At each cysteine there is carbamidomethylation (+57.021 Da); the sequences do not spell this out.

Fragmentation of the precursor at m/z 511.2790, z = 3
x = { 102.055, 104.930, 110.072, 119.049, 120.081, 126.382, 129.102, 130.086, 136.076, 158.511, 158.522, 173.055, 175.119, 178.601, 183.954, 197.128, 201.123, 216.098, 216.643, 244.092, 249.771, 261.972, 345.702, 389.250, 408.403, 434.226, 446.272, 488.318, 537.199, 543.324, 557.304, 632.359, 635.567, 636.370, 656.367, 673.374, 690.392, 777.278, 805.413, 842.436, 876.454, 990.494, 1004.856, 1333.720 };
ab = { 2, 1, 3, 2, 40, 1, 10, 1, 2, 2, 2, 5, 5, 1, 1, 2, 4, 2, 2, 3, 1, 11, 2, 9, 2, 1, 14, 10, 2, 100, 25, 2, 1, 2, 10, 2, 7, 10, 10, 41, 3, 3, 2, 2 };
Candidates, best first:
1) TRDALVADFPGLTR, probability 99%
Modifications: none
Matched intensity: 74%
Bonds covered: 8 of 13
Protein: GTPase Der (der, P0A6P6)
Assignments: y5+ (543.32), b8+ (842.44), F immonium (120.08), b5+ (557.30), y4+ (446.27), y7+ (805.41), b6+ (656.37), y3+ (389.25), y6+ (690.39), y1+ (175.12), y8+ (876.45), y6++ (345.70)

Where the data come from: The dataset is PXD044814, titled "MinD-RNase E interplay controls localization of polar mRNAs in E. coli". The biological material was derived from Escherichia coli. Recorded for this sample: strain: chi1488 (minicell-producing); material: minicells (cell poles); extract: anti-GFP pull-down of MS2-GFP-bound RNA, on-bead tryptic digest. Proteins were subjected to digestion with trypsin. Note that the instrument was Q Exactive Plus. Peaks come from MaxQuant's processed lists, in which most multiply charged fragments are given as 1+.